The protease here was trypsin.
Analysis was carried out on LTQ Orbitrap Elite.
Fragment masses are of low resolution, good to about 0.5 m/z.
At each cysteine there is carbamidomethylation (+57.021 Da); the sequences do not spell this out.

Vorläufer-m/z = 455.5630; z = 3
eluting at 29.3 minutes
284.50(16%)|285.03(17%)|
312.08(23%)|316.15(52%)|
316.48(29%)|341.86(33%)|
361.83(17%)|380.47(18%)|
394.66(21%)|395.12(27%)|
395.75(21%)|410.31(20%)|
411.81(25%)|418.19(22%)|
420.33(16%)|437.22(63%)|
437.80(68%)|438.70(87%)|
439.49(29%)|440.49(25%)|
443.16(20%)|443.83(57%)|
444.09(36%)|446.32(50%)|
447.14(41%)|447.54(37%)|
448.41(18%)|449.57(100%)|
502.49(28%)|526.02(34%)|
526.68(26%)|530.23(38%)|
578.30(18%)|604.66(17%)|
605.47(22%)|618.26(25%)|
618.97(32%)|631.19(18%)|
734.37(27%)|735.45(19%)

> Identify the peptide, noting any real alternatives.
TRLSFETSMHR
Estimated probability: 99%
Competing matches: none found

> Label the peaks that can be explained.
312.08 = y2 | 316.15 = y5²⁺ | 418.19 = b7²⁺ | 443.16 = y3 | 449.57 = p-H2O³⁺ | 530.23 = y4 | 605.47 = b5 | 631.19 = y5 | 734.37 = b6

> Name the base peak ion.
The peak at m/z 449.57 is the ion p-H2O³⁺, which here means the whole peptide after loss of water.

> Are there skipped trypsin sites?
Cleavage did not occur after R2; the total is 1.